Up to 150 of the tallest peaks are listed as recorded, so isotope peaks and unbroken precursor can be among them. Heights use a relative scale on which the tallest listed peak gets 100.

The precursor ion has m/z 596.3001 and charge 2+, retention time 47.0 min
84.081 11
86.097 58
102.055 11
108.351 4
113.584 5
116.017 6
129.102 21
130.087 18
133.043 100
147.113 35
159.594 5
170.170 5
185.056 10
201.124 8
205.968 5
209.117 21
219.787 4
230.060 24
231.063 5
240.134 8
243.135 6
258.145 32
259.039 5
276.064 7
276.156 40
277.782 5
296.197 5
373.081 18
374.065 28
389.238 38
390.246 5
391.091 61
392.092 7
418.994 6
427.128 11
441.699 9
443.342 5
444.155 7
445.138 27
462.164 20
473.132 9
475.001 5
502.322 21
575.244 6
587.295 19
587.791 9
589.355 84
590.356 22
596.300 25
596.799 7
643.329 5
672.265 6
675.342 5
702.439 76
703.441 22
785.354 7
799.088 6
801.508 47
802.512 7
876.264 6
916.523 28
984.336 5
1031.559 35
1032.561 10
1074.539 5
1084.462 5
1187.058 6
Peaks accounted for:
y1 147.113
y2 276.156
y3 389.238
y4 502.322
y5 589.355
y6 702.439
y7 801.508
y8 916.523
y9 1031.559
b2 276.064
b3 391.091
y1-H2O 129.102
y1-NH3 130.087
y2-H2O 258.145
b2-NH3 259.039
b3-H2O 373.081
b3-NH3 374.065
b4-NH3 473.132
b6-H2O 672.265
b7-H2O 785.354
a1 133.043
parent-H2O^2+ 587.295
parent^2+ 596.300
LS internal 201.124
LE internal 243.135
imm. K-NH3 84.081
imm. L/I 86.097
imm. E 102.055
b3 isotope 392.092
parent-H2O^2+ isotope 587.791
y5 isotope 590.356
parent^2+ isotope 596.799
y6 isotope 703.441
y7 isotope 802.512
y9 isotope 1032.561
Peptide matches:
- C(+57.02)N(+0.98)DVLSLLEK [0.99]
Modified residues: carbamidomethylation on C1 and deamidation on N2
Elemental formula: C50H86N12O19S
Monoisotopic mass: 1190.5853 Da
Error: +0.3 ppm
Matched intensity: 79%
Backbone bonds with an ion: 9 of 9
Source protein: 14-3-3 protein zeta/delta (YWHAZ, P63104)
Residues: 94-103
Organism: Homo sapiens
Neutral mass: 1190.586 Da
Residues the ladder does not order: none

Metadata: The sample material stems from Homo sapiens. The sample: run type: fraction series; strain: MHCC97H; material: cells; health: hepatocellular carcinoma; method: Q Exactive, data-dependent LC-MS/MS; fraction: fraction 1. Precursor fragmentation: HCD.